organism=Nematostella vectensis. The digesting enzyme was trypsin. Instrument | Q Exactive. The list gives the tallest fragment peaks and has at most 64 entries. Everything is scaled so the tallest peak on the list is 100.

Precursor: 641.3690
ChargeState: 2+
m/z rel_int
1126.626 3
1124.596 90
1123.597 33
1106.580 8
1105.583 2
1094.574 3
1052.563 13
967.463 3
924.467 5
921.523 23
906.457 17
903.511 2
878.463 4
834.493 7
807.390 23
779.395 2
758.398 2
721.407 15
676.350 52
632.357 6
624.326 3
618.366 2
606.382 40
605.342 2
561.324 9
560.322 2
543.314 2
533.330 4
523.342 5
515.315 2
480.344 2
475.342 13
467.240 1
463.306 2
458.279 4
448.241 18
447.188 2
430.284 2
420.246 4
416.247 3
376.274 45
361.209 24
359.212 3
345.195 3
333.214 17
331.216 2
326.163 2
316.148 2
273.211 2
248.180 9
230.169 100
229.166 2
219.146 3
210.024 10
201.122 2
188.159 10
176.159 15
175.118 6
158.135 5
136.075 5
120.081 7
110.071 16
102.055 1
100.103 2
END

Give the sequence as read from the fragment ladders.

The precursor is at m/z 641.3690, its charge is 2+, and its neutral mass is 1280.723 Da.

y series | from C-terminus | start H2O + H+ (19.018):
y1 376.274: +357.256 = K(+229.16)
y2 475.342: +99.068 = V
y3 606.382: +131.040 = M
y4 721.407: +115.025 = D
y5 834.493: +113.086 = L/I
y6 921.523: +87.030 = S
From the last y ion up to MH+: 360.21 = M with the terminal +229.16

b series (read from the N-terminus; start 1.007, a proton):
b1 361.209: +360.202 = M with the terminal +229.16
b2 448.241: +87.032 = S
b3 561.324: +113.083 = L/I
b4 676.350: +115.026 = D
b5 807.390: +131.040 = M
b6 906.457: +99.067 = V
The whole peptide (MH+ - H2O) lies 357.26 above the last b ion, matching K(+229.16)

The peptide [TMT6plex]-MSLDMVK[TMT6plex] is the match, with a theoretical mass of 1280.724 Da. Telling L from I takes more than these masses.

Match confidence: 0.99
Fragment matches:
int SL: 201.122
intact tag: 230.169
int SLD: 316.148
a1: 333.214
b1: 361.209
y1: 376.274
a2: 420.246
int SLDM: 447.188
b2: 448.241
y2: 475.342
a3: 533.330
b3-H2O: 543.314
b3: 561.324
y3: 606.382
precursor-H2O^2: 632.357
b4: 676.350
y4: 721.407
a5: 779.395
b5: 807.390
y5: 834.493
a6: 878.463
y6-H2O: 903.511
b6: 906.457
y6: 921.523